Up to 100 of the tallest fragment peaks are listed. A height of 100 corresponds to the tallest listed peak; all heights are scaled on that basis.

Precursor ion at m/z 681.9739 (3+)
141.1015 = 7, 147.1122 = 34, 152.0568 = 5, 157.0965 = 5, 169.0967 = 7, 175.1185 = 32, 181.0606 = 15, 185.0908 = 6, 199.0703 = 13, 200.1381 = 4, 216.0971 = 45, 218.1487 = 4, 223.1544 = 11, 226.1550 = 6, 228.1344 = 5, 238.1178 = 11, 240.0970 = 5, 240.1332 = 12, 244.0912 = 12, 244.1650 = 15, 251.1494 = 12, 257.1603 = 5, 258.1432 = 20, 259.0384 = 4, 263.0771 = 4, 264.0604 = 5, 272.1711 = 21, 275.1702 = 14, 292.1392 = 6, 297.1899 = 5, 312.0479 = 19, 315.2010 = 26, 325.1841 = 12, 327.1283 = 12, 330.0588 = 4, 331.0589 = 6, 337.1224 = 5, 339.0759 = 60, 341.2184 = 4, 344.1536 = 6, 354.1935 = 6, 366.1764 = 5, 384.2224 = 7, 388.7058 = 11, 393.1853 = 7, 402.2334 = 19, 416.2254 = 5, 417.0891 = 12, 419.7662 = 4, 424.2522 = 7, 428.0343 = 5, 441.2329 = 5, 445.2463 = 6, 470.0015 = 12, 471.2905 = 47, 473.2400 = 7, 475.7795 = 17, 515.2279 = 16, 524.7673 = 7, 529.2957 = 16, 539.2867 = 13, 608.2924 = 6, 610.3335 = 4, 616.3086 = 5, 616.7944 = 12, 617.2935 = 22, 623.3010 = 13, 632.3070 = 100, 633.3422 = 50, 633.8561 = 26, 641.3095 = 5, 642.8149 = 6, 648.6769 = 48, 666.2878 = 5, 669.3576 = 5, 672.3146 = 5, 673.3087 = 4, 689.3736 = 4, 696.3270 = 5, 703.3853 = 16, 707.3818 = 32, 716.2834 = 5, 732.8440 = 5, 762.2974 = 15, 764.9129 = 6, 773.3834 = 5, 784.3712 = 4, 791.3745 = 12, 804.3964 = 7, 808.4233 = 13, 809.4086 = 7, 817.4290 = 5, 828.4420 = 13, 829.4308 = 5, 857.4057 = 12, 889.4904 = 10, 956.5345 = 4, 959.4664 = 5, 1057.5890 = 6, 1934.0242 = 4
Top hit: SQQQLHS[Phospho]PALS[Phospho]PAHSPAK, confident, 99%
Theoretical neutral mass: 2042.8976 Da
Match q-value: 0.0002
Neutral mass: 2042.900 Da
Fragment assignments:
y1 147.1122
b2-NH3 199.0703
y2-H2O 200.1381
b2 216.0971
y2 218.1487
y3-H2O 297.1899
y3 315.2010
b3-NH3 327.1283
b3 344.1536
y7++ 354.1935
y4-H2O 384.2224
y8-H3PO4++ 388.7058
internal PAHS 393.1853
y4 402.2334
y9-H3PO4++ 445.2463
y11-H3PO4++ 529.2957
y5 539.2867
y6 610.3335
y7-H2O 689.3736
y7 707.3818
b7-H3PO4 791.3745
y9-H3PO4 889.4904
b9-H3PO4 959.4664

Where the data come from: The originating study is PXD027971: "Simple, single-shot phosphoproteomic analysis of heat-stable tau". Species in the dataset: Macaca mulatta and Rattus norvegicus. Sample conditions: material: dorsolateral prefrontal cortex; time: 25.3 years of age; age group: aged; extract: heat-stable fraction, TiO2 phosphopeptide enrichment. Peptides were produced with trypsin as the protease. Data acquired on Q Exactive.